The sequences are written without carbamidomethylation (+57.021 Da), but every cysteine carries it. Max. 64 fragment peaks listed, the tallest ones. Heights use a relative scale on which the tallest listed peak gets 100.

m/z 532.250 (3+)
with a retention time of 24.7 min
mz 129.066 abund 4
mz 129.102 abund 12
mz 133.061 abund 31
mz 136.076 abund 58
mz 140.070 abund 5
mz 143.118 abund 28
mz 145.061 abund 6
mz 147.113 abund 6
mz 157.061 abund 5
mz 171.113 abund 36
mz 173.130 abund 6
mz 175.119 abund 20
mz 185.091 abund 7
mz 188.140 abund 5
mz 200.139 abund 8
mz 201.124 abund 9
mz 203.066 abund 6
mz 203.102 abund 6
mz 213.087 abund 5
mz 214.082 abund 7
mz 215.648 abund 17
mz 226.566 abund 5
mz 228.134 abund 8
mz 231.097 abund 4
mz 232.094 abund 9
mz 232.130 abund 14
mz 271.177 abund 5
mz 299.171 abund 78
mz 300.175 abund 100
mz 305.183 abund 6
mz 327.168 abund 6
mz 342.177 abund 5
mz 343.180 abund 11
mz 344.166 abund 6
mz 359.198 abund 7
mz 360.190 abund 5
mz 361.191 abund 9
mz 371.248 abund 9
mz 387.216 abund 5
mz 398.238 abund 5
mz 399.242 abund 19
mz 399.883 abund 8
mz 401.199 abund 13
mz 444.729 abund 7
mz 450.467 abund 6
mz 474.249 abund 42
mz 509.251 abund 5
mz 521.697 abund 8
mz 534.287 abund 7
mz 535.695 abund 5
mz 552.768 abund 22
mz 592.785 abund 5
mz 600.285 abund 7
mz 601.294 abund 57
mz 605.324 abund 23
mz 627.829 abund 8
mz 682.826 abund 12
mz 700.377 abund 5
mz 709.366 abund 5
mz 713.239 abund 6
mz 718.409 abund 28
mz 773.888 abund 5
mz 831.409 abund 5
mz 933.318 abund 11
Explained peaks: 136.076 Y immonium; 175.119 y1; 203.102 a2; 213.087 b2-H2O; 231.097 b2; 387.216 y6^2+; 401.199 y10^3+; 444.729 y7^2+; 509.251 y8^2+; 552.768 y9^2+; 592.785 y10-NH3^2+; 601.294 y10^2+; 682.826 y11^2+
Putative peptide: ETYPSEDREEIAR
Est. probability: 0.99
Close rivals: none
PTMs: none
Calculated mass: 1593.7271 Da
Bond coverage: 7 of 12
From protein: PDZ domain-containing protein (Ferpe_1159, H9UCL5)
Protein positions: 54-66
Residues whose order the peaks leave open: E1-T2, R8-A12

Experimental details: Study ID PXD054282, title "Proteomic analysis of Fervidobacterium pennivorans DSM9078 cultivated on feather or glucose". The biological material was derived from Fervidobacterium pennivorans DSM 9078. Sample conditions: strain: DSM 9078; genome: CP003260. Digest: trypsin. Instrument = Orbitrap Exploris 480.